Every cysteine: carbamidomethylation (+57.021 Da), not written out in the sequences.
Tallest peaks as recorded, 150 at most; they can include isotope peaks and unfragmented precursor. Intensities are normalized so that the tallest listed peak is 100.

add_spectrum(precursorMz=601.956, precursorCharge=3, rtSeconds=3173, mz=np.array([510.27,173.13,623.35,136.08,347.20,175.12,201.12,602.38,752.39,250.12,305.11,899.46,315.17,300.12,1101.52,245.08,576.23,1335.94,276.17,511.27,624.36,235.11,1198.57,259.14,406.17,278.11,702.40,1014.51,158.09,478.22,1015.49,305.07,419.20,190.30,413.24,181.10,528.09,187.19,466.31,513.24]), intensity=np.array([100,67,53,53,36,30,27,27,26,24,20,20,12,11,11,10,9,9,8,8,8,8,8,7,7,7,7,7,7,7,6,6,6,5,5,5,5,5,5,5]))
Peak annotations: 175.12 (y1 +R), 276.17 (y2 +T), 347.20 (y3 +A), 510.27 (y4 +Y), 623.35 (y5 +I), 752.39 (y6 +E), 899.46 (y7 +F), 1101.52 (y9 +SD), 1198.57 (y10 +P), 201.12 (b2 +SL), 315.17 (b3 +N), 478.22 (b4 +Y), 158.09 (y1-NH3), 259.14 (y2-NH3), 173.13 (a2), 235.11 (int. YA), 250.12 (int. NY-CO), 278.11 (int. NY), 300.12 (int. PSD), 406.17 (int. NYQ), 576.23 (int. PSDFE), 136.08 (Y immonium), 511.27 (y4 isotope), 624.36 (y5 isotope)
Leading candidate: SLNYQPSDFEIYATR
Conf.: firm, 99%
Modifications: none
Formula: C81H118N20O27
Theoretical neutral mass: 1802.8475 Da
Intensity explained: 81%
Backbone bonds with an ion: 12 of 14
From protein: Uncharacterized protein (SMACR_03593, A0A8S9A2F0)
Residues: 76-90
Neutral mass: 1802.846 Da
Order not fixed by the main ion series: S1-L2, S7-D8

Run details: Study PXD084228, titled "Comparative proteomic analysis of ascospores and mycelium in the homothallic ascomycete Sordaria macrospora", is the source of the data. The sample was taken from Sordaria macrospora. Sample details: genotype: wild type; medium: SWG medium. Peptides were produced with trypsin as the protease. Which instrument and fragmentation? Q Exactive HF and HCD.